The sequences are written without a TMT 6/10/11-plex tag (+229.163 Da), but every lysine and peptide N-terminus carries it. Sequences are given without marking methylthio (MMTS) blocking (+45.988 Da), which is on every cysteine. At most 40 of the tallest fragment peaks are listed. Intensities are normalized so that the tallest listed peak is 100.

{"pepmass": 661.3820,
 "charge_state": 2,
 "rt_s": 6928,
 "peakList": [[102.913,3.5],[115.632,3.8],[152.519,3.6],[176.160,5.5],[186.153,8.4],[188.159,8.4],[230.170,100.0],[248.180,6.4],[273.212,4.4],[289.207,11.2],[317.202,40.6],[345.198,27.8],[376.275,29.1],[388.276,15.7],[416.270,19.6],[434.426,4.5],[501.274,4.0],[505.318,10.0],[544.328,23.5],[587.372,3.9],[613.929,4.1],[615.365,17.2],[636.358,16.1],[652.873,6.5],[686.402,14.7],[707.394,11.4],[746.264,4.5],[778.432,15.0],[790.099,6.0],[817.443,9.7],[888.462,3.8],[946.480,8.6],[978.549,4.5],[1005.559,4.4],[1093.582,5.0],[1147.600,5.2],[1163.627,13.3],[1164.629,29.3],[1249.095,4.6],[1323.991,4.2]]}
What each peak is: 376.28 (y1), 505.32 (y2), 636.36 (y3), 707.39 (y4), 778.43 (y5), 1005.56 (y7), 317.20 (b1), 544.33 (b3), 615.37 (b4), 686.40 (b5), 817.44 (b6), 946.48 (b7), 345.20 (y4-H2O++), 289.21 (a1), 587.37 (a4), 652.87 (precursor-NH3++), 230.17 (intact tag)
Best hit: SNLAAMEK, 99%
Modifications: only the fixed ones
Mass error: +1.3 ppm
Explained intensity: 67%
Cleavages seen: 6 of 7
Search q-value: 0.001
Protein: Protein diaphanous homolog 2 (DIAPH2, G1SSE1)
Position in protein: 869-876
Taxon: Oryctolagus cuniculus
Order not shown by the fragments: N2-L3

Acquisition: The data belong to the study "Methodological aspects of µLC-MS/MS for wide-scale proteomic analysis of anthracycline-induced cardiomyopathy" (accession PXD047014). The sample was sourced from Oryctolagus cuniculus. Recorded for this sample: strain: New Zealand White; material: left ventricular myocardium; tmt channels: daunorubicin-treated and saline control, 3 animals each. Digested with trypsin. The measurements used Q Exactive as the mass spectrometer and HCD for fragmentation.